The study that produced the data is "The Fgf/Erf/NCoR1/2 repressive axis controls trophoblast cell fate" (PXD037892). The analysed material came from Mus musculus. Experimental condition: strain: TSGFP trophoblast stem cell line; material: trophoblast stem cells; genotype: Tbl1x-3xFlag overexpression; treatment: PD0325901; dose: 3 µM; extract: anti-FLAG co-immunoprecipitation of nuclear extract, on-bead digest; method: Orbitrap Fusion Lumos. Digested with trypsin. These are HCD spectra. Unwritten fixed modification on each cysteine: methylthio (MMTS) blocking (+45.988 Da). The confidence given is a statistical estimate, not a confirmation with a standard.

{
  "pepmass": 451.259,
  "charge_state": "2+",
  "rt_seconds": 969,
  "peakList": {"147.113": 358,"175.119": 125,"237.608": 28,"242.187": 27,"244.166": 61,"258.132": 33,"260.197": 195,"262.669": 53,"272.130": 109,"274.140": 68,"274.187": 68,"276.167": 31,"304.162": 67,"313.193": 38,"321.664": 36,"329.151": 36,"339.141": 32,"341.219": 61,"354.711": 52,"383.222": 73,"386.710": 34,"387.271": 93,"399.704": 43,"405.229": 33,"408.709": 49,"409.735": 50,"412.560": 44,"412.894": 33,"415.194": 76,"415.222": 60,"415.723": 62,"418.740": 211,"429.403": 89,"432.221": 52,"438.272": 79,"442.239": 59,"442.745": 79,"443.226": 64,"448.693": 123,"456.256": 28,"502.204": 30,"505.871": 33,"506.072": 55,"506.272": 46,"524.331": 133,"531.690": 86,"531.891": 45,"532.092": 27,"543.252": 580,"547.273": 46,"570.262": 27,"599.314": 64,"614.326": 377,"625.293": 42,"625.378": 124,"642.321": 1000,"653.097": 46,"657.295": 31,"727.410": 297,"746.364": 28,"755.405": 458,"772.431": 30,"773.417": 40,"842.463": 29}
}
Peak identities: y1 147.113, y2 260.197, y4++ 244.166, b3 415.194, b4 543.252, b4++ 272.130, b5 642.321, b5++ 321.664, b6 755.405, y2-H2O 242.187, b5-NH3 625.293, a5 614.326, a6 727.410, parent-NH3++ 442.745, int(QVI) 341.219
Top hit: REEQVIK
ID confidence: medium, 80%